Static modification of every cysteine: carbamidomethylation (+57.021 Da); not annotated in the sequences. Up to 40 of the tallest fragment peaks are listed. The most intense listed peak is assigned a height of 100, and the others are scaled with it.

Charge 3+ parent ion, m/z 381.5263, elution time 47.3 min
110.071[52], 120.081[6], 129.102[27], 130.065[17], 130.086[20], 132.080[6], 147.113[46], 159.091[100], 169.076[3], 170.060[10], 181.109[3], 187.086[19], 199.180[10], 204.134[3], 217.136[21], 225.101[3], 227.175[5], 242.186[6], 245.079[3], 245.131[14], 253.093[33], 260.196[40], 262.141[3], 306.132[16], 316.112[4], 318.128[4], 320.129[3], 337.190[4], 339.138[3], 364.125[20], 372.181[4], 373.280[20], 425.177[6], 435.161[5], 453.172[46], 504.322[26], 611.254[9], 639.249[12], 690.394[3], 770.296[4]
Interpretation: HDEAWMILK
Probability: 99%
Other contenders: -
Modifications: none | Elemental formula: C52H79N13O14S | Backbone bonds with an ion: 6 of 8 | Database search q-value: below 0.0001 | Measured neutral mass: 1141.557 Da
Fragment matches: 159.091 immonium W, 110.071 immonium H, 147.113 y1, 453.172 b4, 260.196 y2, 253.093 b2, 129.102 y1-H2O, 504.322 y4, 217.136 int(MI-CO), 364.125 b3-H2O, 373.280 y3, 130.086 y1-NH3, 245.131 int(MI), 639.249 b5, 199.180 int(IL-CO), 611.254 a5, 425.177 a4, 242.186 y2-H2O, 435.161 b4-H2O, 227.175 int(IL), 316.112 int(DEA), 337.190 y5-NH3++, 318.128 int(WM), 770.296 b6, 225.101 a2, 690.394 y5, 320.129 b5++

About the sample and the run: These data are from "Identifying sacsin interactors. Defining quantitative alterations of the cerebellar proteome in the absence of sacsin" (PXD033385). The study covers Homo sapiens and Mus musculus. Experimental condition: strain: C57BL/6; material: cerebellum; genotype: wild type; extract: whole tissue lysate (8 M urea); method: Orbitrap Exploris 480. The peptides result from digestion with trypsin. These are HCD spectra.